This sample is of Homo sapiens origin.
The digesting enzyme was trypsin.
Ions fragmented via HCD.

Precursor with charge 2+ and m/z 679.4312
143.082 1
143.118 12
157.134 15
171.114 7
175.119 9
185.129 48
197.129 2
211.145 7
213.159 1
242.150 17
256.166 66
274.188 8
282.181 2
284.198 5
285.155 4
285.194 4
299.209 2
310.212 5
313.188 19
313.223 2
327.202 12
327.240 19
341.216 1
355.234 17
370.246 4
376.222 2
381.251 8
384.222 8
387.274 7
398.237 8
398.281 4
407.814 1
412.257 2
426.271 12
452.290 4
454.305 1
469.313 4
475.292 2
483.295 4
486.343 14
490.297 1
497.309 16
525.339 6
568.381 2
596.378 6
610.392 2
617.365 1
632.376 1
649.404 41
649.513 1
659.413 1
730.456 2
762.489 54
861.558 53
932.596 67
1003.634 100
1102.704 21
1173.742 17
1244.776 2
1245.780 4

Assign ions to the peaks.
{"175.119": "y1", "274.188": "y2", "387.274": "y3", "486.343": "y4", "649.404": "y5", "762.489": "y6", "861.558": "y7", "932.596": "y8", "1003.634": "y9", "1102.704": "y10", "1173.742": "y11", "1244.776": "y12", "185.129": "b2", "256.166": "b3", "355.234": "b4", "426.271": "b5", "497.309": "b6", "596.378": "b7", "370.246": "y3-NH3", "469.313": "y4-NH3", "632.376": "y5-NH3", "157.134": "a2", "327.240": "a4", "568.381": "a7", "143.082": "AA internal", "143.118": "AV-CO internal", "171.114": "AV internal", "213.159": "VL internal", "242.150": "AAV internal", "284.198": "AVL internal", "313.188": "AAVA internal", "376.222": "VLY internal", "475.292": "VLYV internal"}

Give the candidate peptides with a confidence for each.
LAAVAAVLYVIVR (99%)

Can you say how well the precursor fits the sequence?
Computed m/z 679.4319, giving -1.1 ppm error.

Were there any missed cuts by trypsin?
Count: 0.

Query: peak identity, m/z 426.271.
Peak at m/z 426.271, assigned b5: the first 5 residues (LAAVA), charge 1+.

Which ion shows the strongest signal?
The signal at m/z 1003.634 is annotated y9: the last 9 residues (AAVLYVIVR), charge 1+.